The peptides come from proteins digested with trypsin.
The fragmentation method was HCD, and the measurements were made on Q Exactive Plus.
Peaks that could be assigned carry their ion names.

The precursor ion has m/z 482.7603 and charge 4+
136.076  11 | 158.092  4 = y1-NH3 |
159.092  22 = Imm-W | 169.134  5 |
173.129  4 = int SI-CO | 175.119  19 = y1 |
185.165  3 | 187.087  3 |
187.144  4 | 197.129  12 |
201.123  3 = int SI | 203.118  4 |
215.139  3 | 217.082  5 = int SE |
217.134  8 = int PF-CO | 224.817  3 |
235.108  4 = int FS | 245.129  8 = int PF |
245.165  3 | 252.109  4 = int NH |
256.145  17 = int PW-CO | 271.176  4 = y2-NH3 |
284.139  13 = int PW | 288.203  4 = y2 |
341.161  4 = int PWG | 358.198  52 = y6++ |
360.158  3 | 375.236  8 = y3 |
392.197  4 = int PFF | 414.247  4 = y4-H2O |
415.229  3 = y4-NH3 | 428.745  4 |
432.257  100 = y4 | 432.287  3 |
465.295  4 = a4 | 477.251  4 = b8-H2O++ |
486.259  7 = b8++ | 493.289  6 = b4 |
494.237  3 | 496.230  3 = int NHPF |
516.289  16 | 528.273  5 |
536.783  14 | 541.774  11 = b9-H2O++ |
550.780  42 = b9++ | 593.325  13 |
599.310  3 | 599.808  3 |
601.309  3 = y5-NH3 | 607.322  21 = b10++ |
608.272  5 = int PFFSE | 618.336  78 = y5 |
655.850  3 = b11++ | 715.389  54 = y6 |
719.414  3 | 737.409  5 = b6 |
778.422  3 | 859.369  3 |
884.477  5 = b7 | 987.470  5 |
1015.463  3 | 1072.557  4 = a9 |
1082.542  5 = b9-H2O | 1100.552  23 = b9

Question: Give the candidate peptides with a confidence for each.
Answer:
* IKNHPFFSEIPWGSIR [near certain]